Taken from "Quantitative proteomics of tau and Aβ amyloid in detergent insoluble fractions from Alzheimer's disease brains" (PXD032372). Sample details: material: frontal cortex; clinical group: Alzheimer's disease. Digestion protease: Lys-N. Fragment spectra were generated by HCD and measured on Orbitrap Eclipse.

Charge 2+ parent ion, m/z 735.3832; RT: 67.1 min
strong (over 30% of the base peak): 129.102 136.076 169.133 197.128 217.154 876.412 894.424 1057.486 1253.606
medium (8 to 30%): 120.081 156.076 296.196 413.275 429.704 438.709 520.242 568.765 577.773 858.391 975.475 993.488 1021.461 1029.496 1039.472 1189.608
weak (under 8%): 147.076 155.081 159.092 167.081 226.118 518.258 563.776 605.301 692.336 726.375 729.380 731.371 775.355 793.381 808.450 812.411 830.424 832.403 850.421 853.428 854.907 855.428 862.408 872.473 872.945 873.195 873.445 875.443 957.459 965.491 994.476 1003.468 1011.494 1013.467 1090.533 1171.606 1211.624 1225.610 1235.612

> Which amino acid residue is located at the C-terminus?
It is valine (V).

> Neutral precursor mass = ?
1468.752 Da, from (m/z − 1.00728) × 2.

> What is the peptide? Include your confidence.
KEM[Oxidation]LSSTTYPVVV
Est. probability: 99%

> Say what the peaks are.
m/z 136.076: Y immonium
m/z 169.133: int. PV-CO
m/z 197.128: int. PV
m/z 217.154: y2+
m/z 296.196: int. PVV
m/z 413.275: y4+
m/z 438.709: b8-H2O++
m/z 518.258: b4+
m/z 520.242: b9-H2O++
m/z 568.765: b10-H2O++
m/z 577.773: b10++
m/z 605.301: b5+
m/z 726.375: p-H2O++
m/z 729.380: b7-CH4SO+
m/z 793.381: b7+
m/z 830.424: b8-CH4SO+
m/z 876.412: b8-H2O+
m/z 894.424: b8+
m/z 993.488: b9-CH4SO+
m/z 1029.496: a9+
m/z 1039.472: b9-H2O+
m/z 1057.486: b9+
m/z 1189.608: b11-CH4SO+
m/z 1225.610: a11+
m/z 1253.606: b11+

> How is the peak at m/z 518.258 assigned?
m/z 518.258 is assigned as b4+, that is, the first 4 residues (KEML), charge 1+.

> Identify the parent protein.
Synapsin-1 (SYN1, P17600), residues 256 to 268.